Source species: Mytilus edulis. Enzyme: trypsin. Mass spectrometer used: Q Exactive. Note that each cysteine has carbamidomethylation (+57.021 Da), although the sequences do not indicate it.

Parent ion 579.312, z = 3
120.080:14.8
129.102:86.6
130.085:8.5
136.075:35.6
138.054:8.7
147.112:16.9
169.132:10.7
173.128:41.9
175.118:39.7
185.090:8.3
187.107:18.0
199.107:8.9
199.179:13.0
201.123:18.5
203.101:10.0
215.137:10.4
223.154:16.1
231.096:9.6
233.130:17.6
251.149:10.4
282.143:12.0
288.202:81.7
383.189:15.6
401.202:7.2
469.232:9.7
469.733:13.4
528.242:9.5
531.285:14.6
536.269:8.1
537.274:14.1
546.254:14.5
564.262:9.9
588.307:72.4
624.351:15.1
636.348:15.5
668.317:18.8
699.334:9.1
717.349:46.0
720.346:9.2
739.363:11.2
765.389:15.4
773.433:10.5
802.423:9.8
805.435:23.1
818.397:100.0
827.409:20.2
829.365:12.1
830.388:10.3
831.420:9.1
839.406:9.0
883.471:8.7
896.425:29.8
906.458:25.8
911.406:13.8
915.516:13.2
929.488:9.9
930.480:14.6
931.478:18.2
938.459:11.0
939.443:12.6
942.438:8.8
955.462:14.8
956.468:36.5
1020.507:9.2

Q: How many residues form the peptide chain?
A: 15 amino acid residues.

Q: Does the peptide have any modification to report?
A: Nope.

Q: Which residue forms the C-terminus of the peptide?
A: Arginine, symbol R.

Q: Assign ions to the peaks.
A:
175.118 → y1
288.202 → y2
531.285 → y4
588.307 → y5
717.349 → y6
818.397 → y7
931.478 → y8
805.435 → b7
699.334 → y6-H2O
739.363 → y13-NH3(2+)
401.202 → int PTTT
564.262 → int PTTTY
136.075 → imm(Y)

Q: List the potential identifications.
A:
* LKPTTTYITEGQDIR (prob. 99%)

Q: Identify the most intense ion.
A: That peak, m/z 818.397, is y7: the last 7 residues (TEGQDIR), charge 1+.